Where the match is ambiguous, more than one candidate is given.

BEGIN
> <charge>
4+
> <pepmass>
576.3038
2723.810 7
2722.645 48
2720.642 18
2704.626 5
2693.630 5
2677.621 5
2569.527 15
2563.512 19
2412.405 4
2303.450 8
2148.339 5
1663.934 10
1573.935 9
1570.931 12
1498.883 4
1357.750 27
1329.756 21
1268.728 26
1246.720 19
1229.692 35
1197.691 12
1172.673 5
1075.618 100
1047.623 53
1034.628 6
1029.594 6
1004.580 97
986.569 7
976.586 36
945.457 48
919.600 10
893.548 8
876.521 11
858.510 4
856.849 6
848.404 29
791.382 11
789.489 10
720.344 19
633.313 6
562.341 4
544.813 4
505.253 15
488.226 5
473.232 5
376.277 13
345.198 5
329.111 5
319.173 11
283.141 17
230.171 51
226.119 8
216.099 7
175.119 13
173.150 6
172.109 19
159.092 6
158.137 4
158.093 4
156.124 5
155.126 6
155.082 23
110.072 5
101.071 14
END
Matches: {"[TMT6plex]-DSK[TMT6plex]SQAPGQPGASQWGSR": "99%"}
Chemical formula: C92[13C]8H158N28[15N]2O32
Precursor mass error: -0.3 ppm
Share of listed intensity explained: 67%
Bond coverage: 15 of 17
From protein: DAZ-associated protein 1 (DAZAP1, Q96EP5)
Protein positions: 192-209
Explained peaks: 1075.618 is b6+; 1004.580 is b5+; 1047.623 is a6+; 230.171 is intact tag; 945.457 is y9+; 976.586 is a5+; 1229.692 is b8+; 848.404 is y8+; 1357.750 is b9+; 155.082 is int(PG); 1329.756 is a9+; 720.344 is y6+; 283.141 is int(PGQ); 505.253 is y4+; 101.071 is imm. Q; 175.119 is y1+; 791.382 is y7+; 319.173 is y3+; 876.521 is b4+; 789.489 is b3+; 226.119 is int(QP); 986.569 is b5-H2O+; 216.099 is int(SQ); 159.092 is imm. W; 633.313 is y5+; 345.198 is b1+; 473.232 is y9++; 488.226 is y4-NH3+; 1172.673 is b7+; 858.510 is b4-H2O+; 158.093 is y1-NH3+

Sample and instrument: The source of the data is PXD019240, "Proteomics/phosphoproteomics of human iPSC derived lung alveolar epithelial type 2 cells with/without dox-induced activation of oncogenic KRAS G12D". Sample organism: Homo sapiens. Experimental condition: strain: iPSC line with NKX2-1 GFP and SFTPC tdTomato reporters; material: iPSC-derived alveolar epithelial type 2 cells; genotype: doxycycline-inducible KRAS G12D in AAVS1; extract: whole proteome; tmt mix: doxycycline vs vehicle. Peptides were produced with trypsin as the protease. Instrument used: Q Exactive HF-X. Processing: isotope clusters collapsed and converted to charge 1; other peaks left as measured.